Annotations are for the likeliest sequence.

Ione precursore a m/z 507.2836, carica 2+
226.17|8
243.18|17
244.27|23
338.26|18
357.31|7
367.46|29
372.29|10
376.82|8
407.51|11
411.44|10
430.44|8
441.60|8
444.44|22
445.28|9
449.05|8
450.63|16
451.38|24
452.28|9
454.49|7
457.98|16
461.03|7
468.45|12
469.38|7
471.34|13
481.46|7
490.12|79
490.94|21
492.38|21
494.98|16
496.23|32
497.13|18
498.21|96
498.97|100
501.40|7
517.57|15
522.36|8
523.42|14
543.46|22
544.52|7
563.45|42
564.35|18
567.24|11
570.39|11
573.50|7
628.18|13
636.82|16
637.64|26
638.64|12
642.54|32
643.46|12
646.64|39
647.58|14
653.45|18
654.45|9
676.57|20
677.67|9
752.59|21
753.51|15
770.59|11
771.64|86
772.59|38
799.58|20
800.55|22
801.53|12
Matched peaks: 226.17: b2-NH3, 243.18: b2, 244.27: y2, 357.31: y3, 372.29: b3, 444.44: y4, 471.34: b4, 498.21: p-H2O++, 543.46: y5, 544.52: y5 isotope, 570.39: b5, 642.54: y6, 643.46: y6 isotope, 752.59: b7-H2O, 770.59: b7, 771.64: y7, 772.59: y7 isotope
Putative peptide: NQEVVSIPK (very high)
PTMs: none; Mass error: -2.6 ppm; Backbone bonds with an ion: 6 of 8; Order taken from the database: N1-Q2, P8-K9

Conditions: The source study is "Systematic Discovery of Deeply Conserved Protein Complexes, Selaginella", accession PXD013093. Biological source: Selaginella moellendorffii. Enzyme used for proteolysis: trypsin. Acquisition instrument: Orbitrap Fusion Lumos. Fragments were measured at unit resolution, so match them within 0.5 m/z.